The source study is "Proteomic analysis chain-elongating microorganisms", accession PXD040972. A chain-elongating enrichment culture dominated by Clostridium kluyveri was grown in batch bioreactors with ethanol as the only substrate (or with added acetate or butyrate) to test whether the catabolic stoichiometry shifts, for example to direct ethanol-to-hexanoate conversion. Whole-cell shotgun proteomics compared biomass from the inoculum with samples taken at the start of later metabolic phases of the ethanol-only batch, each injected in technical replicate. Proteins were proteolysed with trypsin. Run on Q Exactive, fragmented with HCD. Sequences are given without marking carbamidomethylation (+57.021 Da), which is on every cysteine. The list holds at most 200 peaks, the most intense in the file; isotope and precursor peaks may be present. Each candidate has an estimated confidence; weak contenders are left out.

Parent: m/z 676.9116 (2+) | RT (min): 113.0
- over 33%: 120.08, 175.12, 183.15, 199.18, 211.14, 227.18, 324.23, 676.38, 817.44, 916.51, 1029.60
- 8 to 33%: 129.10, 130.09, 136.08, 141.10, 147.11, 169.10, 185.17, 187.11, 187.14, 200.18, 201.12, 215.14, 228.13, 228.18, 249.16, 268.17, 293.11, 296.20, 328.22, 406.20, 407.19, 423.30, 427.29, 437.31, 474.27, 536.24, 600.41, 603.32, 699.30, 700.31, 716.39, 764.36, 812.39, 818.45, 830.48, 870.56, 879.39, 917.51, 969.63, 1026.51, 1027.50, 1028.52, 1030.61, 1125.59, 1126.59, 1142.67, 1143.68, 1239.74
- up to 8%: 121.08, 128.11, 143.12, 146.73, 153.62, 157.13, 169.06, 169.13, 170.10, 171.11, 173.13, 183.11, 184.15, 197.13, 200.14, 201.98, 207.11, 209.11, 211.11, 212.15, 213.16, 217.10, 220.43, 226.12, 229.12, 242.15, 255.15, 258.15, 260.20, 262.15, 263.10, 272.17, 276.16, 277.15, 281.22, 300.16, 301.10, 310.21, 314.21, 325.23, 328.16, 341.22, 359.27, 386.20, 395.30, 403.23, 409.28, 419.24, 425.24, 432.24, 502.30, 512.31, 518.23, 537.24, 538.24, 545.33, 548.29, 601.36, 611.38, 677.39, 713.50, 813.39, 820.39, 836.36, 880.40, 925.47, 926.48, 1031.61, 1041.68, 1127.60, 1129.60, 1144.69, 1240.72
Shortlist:
#1 IPIIVTLEALDR	99%
Mods: none
Elemental formula: C62H109N15O18
Calculated monoisotopic mass: 1351.8075 Da
Precursor mass error: +0.8 ppm
Cleavages seen: 10 of 11
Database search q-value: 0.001
Neutral mass: 1351.809 Da
Order not shown by the fragments: L10-D11
Identified fragments: y1 +R 175.12, y3 +LD 403.23, y4 +A 474.27, y5 +E 603.32, y6 +L 716.39, y7 +T 817.44, y8 +V 916.51, y9 +I 1029.60, y10 +I 1142.67, y11 +P 1239.74, b2 +IP 211.14, b3 +I 324.23, b4 +I 437.31, y3-NH3 386.20, a2 183.15, internal IVT-H2O 296.20, internal ALD 300.16, internal IVT 314.21, internal PIIV 423.30, internal IIVT 427.29, a2 iso1 184.15, b2 iso1 212.15, b3 iso1 325.23, y7 iso1 818.45, y8 iso1 917.51, y9 iso1 1030.61, y9 iso2 1031.61, y10 iso1 1143.68, y10 iso2 1144.69